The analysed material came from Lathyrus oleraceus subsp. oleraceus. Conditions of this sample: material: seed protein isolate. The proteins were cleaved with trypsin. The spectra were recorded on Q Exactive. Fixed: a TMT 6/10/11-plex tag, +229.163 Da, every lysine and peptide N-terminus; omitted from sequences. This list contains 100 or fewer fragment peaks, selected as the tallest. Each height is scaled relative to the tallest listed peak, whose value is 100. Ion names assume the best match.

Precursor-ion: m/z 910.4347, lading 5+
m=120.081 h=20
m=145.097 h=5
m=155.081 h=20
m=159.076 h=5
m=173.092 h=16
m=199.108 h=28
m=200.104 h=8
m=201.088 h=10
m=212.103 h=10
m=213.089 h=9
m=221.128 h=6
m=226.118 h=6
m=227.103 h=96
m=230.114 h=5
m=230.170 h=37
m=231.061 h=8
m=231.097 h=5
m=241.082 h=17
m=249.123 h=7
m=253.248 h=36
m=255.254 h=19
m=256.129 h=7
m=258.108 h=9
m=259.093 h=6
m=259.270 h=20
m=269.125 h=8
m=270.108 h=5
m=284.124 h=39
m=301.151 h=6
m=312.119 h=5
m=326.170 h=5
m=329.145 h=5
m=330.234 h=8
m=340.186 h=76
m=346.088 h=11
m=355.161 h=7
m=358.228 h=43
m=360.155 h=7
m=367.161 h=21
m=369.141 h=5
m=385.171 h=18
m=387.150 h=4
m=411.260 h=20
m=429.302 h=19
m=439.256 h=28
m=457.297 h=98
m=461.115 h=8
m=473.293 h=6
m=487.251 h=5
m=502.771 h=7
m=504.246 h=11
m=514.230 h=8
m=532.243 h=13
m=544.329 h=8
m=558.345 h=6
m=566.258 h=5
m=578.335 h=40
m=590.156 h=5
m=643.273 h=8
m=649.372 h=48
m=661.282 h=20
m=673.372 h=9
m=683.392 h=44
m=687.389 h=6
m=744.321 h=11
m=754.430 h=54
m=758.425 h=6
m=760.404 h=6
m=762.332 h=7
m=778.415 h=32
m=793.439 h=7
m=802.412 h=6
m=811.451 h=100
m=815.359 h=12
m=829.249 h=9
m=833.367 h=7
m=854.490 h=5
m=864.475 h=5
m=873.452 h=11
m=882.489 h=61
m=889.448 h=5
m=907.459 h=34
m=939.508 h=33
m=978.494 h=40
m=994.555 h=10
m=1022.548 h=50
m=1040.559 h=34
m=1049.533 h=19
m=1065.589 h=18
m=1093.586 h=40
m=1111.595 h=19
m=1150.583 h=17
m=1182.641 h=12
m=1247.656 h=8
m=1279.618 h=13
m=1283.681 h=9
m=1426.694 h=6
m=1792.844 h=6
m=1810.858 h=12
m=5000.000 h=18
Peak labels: 578.335 (y3 +KDS), 649.372 (y4 +A), 778.415 (y5 +E), 907.459 (y6 +E), 978.494 (y7 +A), 1049.533 (y8 +A), 1150.583 (y9 +T), 1279.618 (y10 +E), 1426.694 (y11 +F), 1810.858 (y15), 358.228 (b1 +Q), 457.297 (b2 +V), 683.392 (b4 +PE), 754.430 (b5 +A), 811.451 (b6 +G), 882.489 (b7 +A), 939.508 (b8 +G), 1040.559 (b9 +T), 1111.595 (b10 +A), 1182.641 (b11 +A), 1283.681 (b12 +T), 760.404 (y5-H2O), 889.448 (y6-H2O), 1792.844 (y15-H2O), 793.439 (b6-H2O), 864.475 (b7-H2O), 1022.548 (b9-H2O), 1093.586 (b10-H2O), 330.234 (a1), 429.302 (a2), 854.490 (a7), 145.097 (int(TA-CO)), 155.081 (int(PG)), 159.076 (int(GT)), 173.092 (int(TA)), 199.108 (int(PE-CO)), 200.104 (int(AQ)), 201.088 (int(EA)), 212.103 (int(AGT-H2O)), 213.089 (int(ET-H2O)), 221.128 (int(TF-CO)), 227.103 (int(PE)), 230.114 (int(AGT)), 231.061 (int(DD)), 231.097 (int(ET)), 241.082 (int(EE-H2O)), 249.123 (int(TF)), 258.108 (int(QE)), 259.093 (int(EE)), 284.124 (int(PGE)), 301.151 (int(TAQ)), 326.170 (int(VPE)), 329.145 (int(AQE)), 340.186 (int(PEL)), 346.088 (int(DDD)), 355.161 (int(PEAG)), 369.141 (int(QEE-H2O)), 385.171 (int(PGET)), 387.150 (int(QEE)), 439.256 (int(VPEL)), 461.115 (int(DDDD)), 473.293 (int(KD)), 532.243 (int(PGETF)), 544.329 (int(AKD)), 558.345 (int(EAK)), 661.282 (int(PGETFE)), 673.372 (int(EAKD)), 687.389 (int(EEAK)), 120.081 (imm. F), 230.170 (whole tag)
ID: QVPEAGAGTAATAQEEDDDDVPELVPGETFETAAEEAKDS
Assignment confidence: firm
Bond coverage: 21 of 39 | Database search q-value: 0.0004 | Protein match: Nascent polypeptide-associated complex subunit beta (KIW84_074233, A0A9D4ZZN2) | Location: 122-161 | Species: Pisum sativum | Measured neutral mass: 4547.137 Da | Order not fixed by the main ion series: P3-E4, A13-V25, P26-T29, K38-S40